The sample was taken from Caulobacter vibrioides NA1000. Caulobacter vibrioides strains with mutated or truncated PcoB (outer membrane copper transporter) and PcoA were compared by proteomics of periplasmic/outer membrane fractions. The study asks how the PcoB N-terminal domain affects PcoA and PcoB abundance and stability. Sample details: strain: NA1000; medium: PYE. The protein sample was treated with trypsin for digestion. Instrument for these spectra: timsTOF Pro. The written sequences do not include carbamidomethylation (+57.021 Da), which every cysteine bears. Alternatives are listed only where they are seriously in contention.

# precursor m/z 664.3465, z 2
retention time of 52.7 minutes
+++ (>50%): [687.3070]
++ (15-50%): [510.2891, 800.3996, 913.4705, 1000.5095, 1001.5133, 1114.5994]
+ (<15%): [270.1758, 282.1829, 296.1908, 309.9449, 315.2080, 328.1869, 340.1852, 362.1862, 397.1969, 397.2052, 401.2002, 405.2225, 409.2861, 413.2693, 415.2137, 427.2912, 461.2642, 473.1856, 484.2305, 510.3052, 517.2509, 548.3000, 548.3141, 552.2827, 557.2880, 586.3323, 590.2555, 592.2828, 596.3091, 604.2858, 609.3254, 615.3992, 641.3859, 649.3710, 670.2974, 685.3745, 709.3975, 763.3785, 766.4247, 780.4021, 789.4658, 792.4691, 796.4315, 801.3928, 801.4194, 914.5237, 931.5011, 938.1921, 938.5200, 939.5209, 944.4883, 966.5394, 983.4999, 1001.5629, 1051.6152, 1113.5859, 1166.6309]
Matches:
  DVISLLPHTFGE | firm
Elemental formula: C61H94N14O19
Theoretical neutral mass: 1326.6820 Da
Bond coverage: 6 of 11
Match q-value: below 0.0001
Termini: one end was not made by the enzyme
Order taken from the database: D1-V2, H8-E12
Identified fragments: 328.19 is b3+ | 397.21 is b4-H2O+ | 415.21 is b4+ | 427.29 is internal ISLL | 510.29 is b5-H2O+ | 548.30 is y10-H2O++ | 590.26 is y5+ | 641.39 is b6+ | 687.31 is y6+ | 800.40 is y7+ | 913.47 is y8+ | 1000.51 is y9+ | 1001.51 is y9+ isotope | 1113.59 is y10+